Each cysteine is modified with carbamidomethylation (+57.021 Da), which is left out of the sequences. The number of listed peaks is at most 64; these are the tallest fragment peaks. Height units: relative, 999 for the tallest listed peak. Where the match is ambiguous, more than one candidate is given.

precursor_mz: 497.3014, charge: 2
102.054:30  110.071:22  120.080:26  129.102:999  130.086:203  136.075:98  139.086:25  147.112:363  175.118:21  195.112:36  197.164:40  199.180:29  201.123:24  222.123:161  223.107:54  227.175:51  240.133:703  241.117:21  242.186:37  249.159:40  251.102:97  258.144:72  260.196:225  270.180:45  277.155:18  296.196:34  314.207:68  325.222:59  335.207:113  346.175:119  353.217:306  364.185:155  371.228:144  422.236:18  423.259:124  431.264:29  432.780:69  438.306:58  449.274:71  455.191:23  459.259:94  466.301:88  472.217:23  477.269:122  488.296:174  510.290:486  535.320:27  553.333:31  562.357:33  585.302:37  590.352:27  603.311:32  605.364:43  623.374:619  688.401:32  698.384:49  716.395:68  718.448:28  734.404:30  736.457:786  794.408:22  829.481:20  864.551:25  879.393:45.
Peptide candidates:
1. EKILSYIK (confident)
PTMs: none; Elemental formula: C47H80N10O13; Theoretical neutral mass: 992.5906 Da; Backbone bonds with an ion: 7 of 7; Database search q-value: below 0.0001; Source protein: Aldehyde dehydrogenase (Fjoh_2967, A5FFM7); Position in protein: 345-352; Neutral mass: 992.588 Da; Residues whose order the peaks leave open: none
Annotated peaks: {"y1-H2O": 129.102, "y6": 736.457, "b2-H2O": 240.133, "y5": 623.374, "y4": 510.290, "y1": 147.112, "b3-H2O": 353.217, "y2": 260.196, "y1-NH3": 130.086, "precursor-H2O++": 488.296, "int. LSY": 364.185, "b3": 371.228, "y3": 423.259, "int. ILSY": 477.269, "int. LSY-H2O": 346.175, "imm(Y)": 136.075, "int. SY": 251.102, "b4-H2O": 466.301, "b2": 258.144, "y7++": 432.780, "b6-H2O": 716.395, "int. ILS": 314.207, "int. SY-CO": 223.107, "int. IL": 227.175, "y5-H2O": 605.364, "int. YI-CO": 249.159, "y2-H2O": 242.186, "int. ILS-H2O": 296.196, "b5-H2O": 553.333, "b6": 734.404, "a1": 102.054, "int. IL-CO": 199.180, "y6-H2O": 718.448, "y7": 864.551, "int. LS": 201.123, "b2-NH3": 241.117, "b7-H2O": 829.481, "int. YI": 277.155}

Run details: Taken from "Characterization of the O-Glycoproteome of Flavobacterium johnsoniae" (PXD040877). The specimen is from Flavobacterium johnsoniae UW101. Recorded for this sample: strain: UW101; extract: SDS-PAGE gel bands, trypsin digest. Protease for the digest: trypsin. Which instrument? Orbitrap Fusion Lumos.